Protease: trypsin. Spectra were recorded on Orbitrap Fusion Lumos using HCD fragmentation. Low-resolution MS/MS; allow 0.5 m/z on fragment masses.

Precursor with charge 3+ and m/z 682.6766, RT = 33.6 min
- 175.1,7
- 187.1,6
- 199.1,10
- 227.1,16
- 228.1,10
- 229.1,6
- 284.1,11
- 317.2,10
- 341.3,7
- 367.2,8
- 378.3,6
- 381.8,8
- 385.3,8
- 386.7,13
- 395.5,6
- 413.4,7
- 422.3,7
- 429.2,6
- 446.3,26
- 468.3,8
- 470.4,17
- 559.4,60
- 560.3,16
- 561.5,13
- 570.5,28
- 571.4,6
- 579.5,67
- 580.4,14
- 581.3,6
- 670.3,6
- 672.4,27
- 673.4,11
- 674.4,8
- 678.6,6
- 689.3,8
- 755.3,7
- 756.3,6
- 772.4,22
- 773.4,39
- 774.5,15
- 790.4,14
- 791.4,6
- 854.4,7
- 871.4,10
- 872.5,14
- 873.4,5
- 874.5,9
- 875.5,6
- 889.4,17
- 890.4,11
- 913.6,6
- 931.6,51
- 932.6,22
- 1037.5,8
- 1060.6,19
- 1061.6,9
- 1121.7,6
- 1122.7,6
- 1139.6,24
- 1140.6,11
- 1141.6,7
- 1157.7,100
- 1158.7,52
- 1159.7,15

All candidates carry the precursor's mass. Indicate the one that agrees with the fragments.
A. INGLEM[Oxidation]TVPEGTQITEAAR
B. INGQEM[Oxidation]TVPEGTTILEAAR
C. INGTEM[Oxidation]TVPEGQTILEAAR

Candidate B. Matched b and y ion counts: 8 for A, 17 for B and 8 for C.

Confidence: 99%
Interpreted peaks: y1+ = 175.1, y3+ = 317.2, y4+ = 446.3, y5+ = 559.4, y6+ = 672.4, y7+ = 773.4, y8+ = 874.5, y9+ = 931.6, y10+ = 1060.6, y11+ = 1157.7, y11++ = 579.5, b4+ = 413.4, b6+ = 689.3, b7+ = 790.4, b8+ = 889.4, y4-NH3+ = 429.2, y9-H2O+ = 913.6, y11-H2O+ = 1139.6, y11-H2O++ = 570.5, b7-H2O+ = 772.4, b8-H2O+ = 871.4, a4+ = 385.3, b8-NH3+ or y16-H2O++ = 872.5, y5+ isotope = 560.3, y6+ isotope = 673.4, y7+ isotope = 774.5, b7+ isotope = 791.4, y8+ isotope = 875.5, b8+ isotope = 890.4, y9+ isotope = 932.6, y10+ isotope = 1061.6, y11-H2O+ isotope = 1140.6, y11+ isotope = 1158.7